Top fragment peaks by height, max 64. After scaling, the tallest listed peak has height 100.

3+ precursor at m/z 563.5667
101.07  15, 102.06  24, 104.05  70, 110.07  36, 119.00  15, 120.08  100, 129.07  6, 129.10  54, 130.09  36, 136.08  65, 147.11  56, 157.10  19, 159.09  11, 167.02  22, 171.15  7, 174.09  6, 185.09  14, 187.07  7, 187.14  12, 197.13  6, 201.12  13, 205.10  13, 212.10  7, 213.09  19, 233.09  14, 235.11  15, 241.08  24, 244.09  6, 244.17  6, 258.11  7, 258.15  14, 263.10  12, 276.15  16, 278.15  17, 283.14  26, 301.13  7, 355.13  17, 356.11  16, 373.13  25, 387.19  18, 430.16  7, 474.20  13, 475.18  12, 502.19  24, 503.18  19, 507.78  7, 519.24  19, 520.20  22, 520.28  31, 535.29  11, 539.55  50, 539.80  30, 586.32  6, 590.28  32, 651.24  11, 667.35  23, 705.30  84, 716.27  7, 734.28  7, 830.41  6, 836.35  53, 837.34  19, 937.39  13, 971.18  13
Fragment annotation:
y1+ +K 147.11
y2+ +E 276.15
y4+ +NE 519.24
y5+ +A 590.28
y6+ +D 705.30
y7+ +M 836.35
y8+ +T 937.39
b2+ +QE 258.11
b3+ +D 373.13
b4+ +F 520.20
b5+ +M 651.24
y1-H2O+ 129.10
y1-NH3+ 130.09
y2-H2O+ 258.15
y3-H2O+ 387.19
b2-NH3+ 241.08
b3-H2O+ 355.13
b3-NH3+ 356.11
b4-H2O+ 502.19
b4-NH3+ 503.18
b6-H2O+ 734.28
a1+ 101.07
int DA 187.07
int MT-CO 205.10
int MT 233.09
int DF-CO 235.11
int NE 244.09
int DF 263.10
int DANE 430.16
Imm-E 102.06
Imm-M 104.05
Imm-F 120.08
Peptide matches:
1. QEDFMTTMDANEEK - 99%
Mods: none; Elemental formula: C68H105N17O29S2; Calculated monoisotopic mass: 1687.6706 Da; Explained intensity: 61%; Bond coverage: 11 of 13; Protein match: Spectrin beta chain, non-erythrocytic 1 (SPTBN1, Q01082); Residues: 1211-1224; Taxon: Homo sapiens; Neutral mass: 1687.678 Da; Residues whose order the peaks leave open: Q1-E2, N11-E12

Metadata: This sample is of Homo sapiens origin. Sample conditions: method: Q Exactive, LC-MS/MS. Cleaved with trypsin. These are HCD spectra.